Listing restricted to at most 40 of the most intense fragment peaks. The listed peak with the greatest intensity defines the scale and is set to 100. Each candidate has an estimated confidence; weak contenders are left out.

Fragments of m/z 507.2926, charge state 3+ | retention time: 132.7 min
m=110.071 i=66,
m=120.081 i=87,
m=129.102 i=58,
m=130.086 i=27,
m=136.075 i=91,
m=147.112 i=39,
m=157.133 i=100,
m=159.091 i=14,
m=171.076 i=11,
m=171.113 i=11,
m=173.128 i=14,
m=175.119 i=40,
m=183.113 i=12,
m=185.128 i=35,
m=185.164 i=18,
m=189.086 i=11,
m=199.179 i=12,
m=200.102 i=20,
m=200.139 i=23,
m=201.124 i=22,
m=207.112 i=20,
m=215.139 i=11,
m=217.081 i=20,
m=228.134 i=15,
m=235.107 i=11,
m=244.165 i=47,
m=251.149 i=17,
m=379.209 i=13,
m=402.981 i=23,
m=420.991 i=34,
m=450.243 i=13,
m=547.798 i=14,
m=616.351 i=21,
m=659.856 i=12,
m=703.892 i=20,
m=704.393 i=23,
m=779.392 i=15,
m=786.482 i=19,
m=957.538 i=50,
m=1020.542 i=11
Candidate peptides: {"LAQIHPEILNFPK": "99%"}
Modified residues: none
Mass error: +0.1 ppm
Explained intensity: 61%
Cleavages seen: 6 of 12
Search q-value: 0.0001
Measured neutral mass: 1518.856 Da
Order not shown by the fragments: Q3-I4, P6-F11
Labelled peaks: y1 +K = 147.112, y2 +P = 244.165, y8 = 957.538, y9^2 +H = 547.798, y12^2 +AQI = 703.892, b2 +LA = 185.128, y1-H2O = 129.102, y1-NH3 = 130.086, y11-NH3^2 = 659.856, a2 = 157.133, int. AQ = 200.102, int. LN-CO = 200.139, int. LN = 228.134, int. IH = 251.149, int. QIH = 379.209, int. AQIH = 450.243, imm H = 110.071, imm F = 120.081, y12^2 M+1 = 704.393

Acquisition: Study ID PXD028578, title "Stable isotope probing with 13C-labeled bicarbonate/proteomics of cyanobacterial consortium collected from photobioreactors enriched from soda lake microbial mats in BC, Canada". The sample: organism: cyanobacterial consortium (Candidatus Phormidium alkaliphilum with heterotrophic bacteria); material: cell pellet; treatment: 13C-bicarbonate (2% 13C); setting: stirred photobioreactor, 16:8 h light:dark. For digestion, trypsin was used. The mass spectrometer used was Q Exactive, with HCD as the fragmentation method.